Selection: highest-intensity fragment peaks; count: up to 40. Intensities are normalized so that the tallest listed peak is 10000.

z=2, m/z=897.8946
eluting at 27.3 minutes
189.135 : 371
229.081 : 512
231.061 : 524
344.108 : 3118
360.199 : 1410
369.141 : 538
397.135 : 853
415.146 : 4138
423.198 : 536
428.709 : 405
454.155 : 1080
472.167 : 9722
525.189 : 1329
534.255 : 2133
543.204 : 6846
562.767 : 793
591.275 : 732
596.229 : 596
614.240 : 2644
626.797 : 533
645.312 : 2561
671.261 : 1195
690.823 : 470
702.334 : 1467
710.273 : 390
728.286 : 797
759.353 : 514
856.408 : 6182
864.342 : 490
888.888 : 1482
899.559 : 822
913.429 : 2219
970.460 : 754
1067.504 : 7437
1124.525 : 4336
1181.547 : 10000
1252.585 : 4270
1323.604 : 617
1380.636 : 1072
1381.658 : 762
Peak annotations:
189.135  y1
229.081  b2
231.061  internal DD
344.108  b3
360.199  y3
397.135  b4-H2O
415.146  b4
423.198  internal PGGPGG
454.155  b5-H2O
472.167  b5
525.189  b6-H2O
534.255  y12++
543.204  b6
562.767  y13++
591.275  y14++
596.229  b7-H2O
614.240  b7
626.797  y15++
645.312  y6
671.261  b8
690.823  y17++
702.334  y7
710.273  b9-H2O
728.286  b9
759.353  y8
856.408  y9
864.342  b11-H2O
888.888  parent-H2O++
913.429  y10
970.460  y11
1067.504  y12
1124.525  y13
1181.547  y14
1252.585  y15
1380.636  y17
Candidate: (ac)-ADDAGAAGGPGGPGGPGMGNR(me) [0.99]
Mass error: -0.3 ppm | Intensity explained: 96% | Bonds covered: 16 of 20 | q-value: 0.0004 | Precursor neutral mass: 1793.775 Da

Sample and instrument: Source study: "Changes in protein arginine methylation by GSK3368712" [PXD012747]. The sample originates from Homo sapiens. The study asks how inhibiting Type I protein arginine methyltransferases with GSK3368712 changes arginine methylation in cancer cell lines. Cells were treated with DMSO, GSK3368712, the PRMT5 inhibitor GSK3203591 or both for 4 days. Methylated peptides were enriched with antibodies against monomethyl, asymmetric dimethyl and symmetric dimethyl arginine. Protease used: trypsin. MS/MS fragmentation: HCD.